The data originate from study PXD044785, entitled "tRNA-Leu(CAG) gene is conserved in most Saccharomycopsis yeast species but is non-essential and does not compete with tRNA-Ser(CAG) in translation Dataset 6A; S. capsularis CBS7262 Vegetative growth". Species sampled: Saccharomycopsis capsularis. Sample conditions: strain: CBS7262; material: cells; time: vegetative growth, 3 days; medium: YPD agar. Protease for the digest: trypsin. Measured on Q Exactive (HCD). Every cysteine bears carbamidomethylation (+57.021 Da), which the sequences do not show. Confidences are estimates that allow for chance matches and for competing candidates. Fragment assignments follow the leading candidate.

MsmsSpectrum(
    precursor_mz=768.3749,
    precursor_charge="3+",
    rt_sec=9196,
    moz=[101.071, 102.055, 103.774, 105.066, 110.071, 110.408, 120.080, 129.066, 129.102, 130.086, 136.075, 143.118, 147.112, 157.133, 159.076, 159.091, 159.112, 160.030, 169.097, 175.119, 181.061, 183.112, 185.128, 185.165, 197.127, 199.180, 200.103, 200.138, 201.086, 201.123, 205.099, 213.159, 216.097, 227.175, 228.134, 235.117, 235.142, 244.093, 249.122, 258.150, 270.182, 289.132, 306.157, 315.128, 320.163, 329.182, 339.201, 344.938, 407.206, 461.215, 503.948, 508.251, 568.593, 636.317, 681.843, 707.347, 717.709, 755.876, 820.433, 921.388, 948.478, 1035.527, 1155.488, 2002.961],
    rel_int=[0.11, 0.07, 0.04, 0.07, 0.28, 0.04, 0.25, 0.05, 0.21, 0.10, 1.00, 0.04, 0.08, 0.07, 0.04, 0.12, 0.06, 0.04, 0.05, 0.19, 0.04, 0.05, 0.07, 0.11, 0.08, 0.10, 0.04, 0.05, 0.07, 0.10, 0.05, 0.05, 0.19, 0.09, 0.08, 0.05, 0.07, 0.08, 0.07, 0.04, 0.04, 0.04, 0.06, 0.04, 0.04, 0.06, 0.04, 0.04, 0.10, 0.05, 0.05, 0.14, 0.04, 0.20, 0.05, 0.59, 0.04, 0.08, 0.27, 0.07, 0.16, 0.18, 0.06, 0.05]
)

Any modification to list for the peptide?
None to report.

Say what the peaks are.
| m/z | ion |
|---|---|
| 175.119 | y1 +R |
| 306.157 | y2 +M |
| 407.206 | y3 +T |
| 508.251 | y4 +T |
| 636.317 | y5 +Q |
| 707.347 | y6 +A |
| 820.433 | y7 +L |
| 948.478 | y8 +Q |
| 1035.527 | y9 +S |
| 755.876 | y13++ |
| 159.076 | b2 +AS |
| 921.388 | b9 |
| 1155.488 | b11 +YA |
| 289.132 | y2-NH3 |
| 157.133 | internal AI-CO |
| 183.112 | internal IS-H2O |
| 185.128 | internal AI |
| 200.103 | internal AQ |
| 201.123 | internal IS |
| 216.097 | internal SQ |
| 315.128 | internal DAQ |
| 329.182 | internal ISQ |
| 101.071 | imm(Q) |
| 102.055 | imm(E) |
| 136.075 | imm(Y) |

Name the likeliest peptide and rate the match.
{"ASYGVEDAQYAISQLAQTTMR": 0.99}

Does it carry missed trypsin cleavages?
Zero.

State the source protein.
Band 7 domain-containing protein (DASC09_049140, A0AAV5QSW7, Saccharomycopsis crataegensis), residues 146 to 166.

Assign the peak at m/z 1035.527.
The peak at m/z 1035.527 belongs to y9, i.e. the last 9 residues (SQLAQTTMR), charge 1+.